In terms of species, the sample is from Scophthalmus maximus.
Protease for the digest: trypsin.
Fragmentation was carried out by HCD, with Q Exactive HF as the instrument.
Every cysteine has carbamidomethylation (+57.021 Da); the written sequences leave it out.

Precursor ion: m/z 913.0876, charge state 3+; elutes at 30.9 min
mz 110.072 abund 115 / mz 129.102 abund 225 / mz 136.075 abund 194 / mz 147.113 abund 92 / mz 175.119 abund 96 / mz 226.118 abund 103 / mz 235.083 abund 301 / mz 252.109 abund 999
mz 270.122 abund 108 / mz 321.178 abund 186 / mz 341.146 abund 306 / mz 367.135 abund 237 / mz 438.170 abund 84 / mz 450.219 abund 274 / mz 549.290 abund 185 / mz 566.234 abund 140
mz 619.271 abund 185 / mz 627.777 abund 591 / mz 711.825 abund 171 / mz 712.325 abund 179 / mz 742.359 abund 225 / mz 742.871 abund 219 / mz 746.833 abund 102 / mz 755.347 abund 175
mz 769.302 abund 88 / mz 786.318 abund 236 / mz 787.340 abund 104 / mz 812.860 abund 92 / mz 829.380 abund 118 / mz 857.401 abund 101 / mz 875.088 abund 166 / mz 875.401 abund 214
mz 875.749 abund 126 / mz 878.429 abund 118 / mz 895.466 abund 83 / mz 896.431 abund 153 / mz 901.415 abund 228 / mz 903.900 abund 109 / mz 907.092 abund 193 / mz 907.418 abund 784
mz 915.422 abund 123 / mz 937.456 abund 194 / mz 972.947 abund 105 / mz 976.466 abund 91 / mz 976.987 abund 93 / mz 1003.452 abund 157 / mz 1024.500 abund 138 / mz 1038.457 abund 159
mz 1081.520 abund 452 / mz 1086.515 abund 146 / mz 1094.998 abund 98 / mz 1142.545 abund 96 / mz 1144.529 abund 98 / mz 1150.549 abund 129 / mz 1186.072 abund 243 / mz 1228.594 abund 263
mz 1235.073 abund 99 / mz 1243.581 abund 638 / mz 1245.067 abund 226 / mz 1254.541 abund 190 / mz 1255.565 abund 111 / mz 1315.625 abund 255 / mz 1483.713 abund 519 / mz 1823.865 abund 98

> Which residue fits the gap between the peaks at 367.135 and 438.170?
The distance between the peaks is 71.035, which fits the residue mass of alanine (A), 71.037.

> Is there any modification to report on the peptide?
Yes, it is modified: deamidation on N3.

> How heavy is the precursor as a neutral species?
2736.241 Da. Working: subtract the proton mass 1.00728 from the m/z, then multiply by 3.

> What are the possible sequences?
NHN[Deamidated]AQGYKPQDPASFGSGSMLVESSK
Conf.: 99%

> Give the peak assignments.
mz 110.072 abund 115 Imm-H / mz 129.102 abund 225 y1-H2O / mz 136.075 abund 194 Imm-Y / mz 147.113 abund 92 y1 / mz 175.119 abund 96 ? / mz 226.118 abund 103 int PQ / mz 235.083 abund 301 b2-NH3 / mz 252.109 abund 999 b2
mz 270.122 abund 108 ? / mz 321.178 abund 186 y3 / mz 341.146 abund 306 int PQD / mz 367.135 abund 237 b3 / mz 438.170 abund 84 b4 / mz 450.219 abund 274 y4 / mz 549.290 abund 185 y5 / mz 566.234 abund 140 b5
mz 619.271 abund 185 b11-NH3++ / mz 627.777 abund 591 b11++ / mz 711.825 abund 171 b13++ / mz 712.325 abund 179 b13++ isotope / mz 742.359 abund 225 y15++ / mz 742.871 abund 219 ? / mz 746.833 abund 102 b14-NH3++ / mz 755.347 abund 175 b14++
mz 769.302 abund 88 b7-NH3 / mz 786.318 abund 236 b7 / mz 787.340 abund 104 ? / mz 812.860 abund 92 ? / mz 829.380 abund 118 ? / mz 857.401 abund 101 b16++ / mz 875.088 abund 166 ? / mz 875.401 abund 214 ?
mz 875.749 abund 126 ? / mz 878.429 abund 118 ? / mz 895.466 abund 83 ? / mz 896.431 abund 153 ? / mz 901.415 abund 228 ? / mz 903.900 abund 109 y18-NH3++ / mz 907.092 abund 193 precursor-H2O+++ / mz 907.418 abund 784 precursor-NH3+++
mz 915.422 abund 123 ? / mz 937.456 abund 194 y9 / mz 972.947 abund 105 b19++ / mz 976.466 abund 91 y19++ / mz 976.987 abund 93 ? / mz 1003.452 abund 157 ? / mz 1024.500 abund 138 y10 / mz 1038.457 abund 159 b20++
mz 1081.520 abund 452 y11 / mz 1086.515 abund 146 y21++ / mz 1094.998 abund 98 b21++ / mz 1142.545 abund 96 ? / mz 1144.529 abund 98 b22++ / mz 1150.549 abund 129 y22++ / mz 1186.072 abund 243 y23++ / mz 1228.594 abund 263 y12
mz 1235.073 abund 99 y24-NH3++ / mz 1243.581 abund 638 y24++ / mz 1245.067 abund 226 ? / mz 1254.541 abund 190 b11 / mz 1255.565 abund 111 ? / mz 1315.625 abund 255 y13 / mz 1483.713 abund 519 y15 / mz 1823.865 abund 98 y18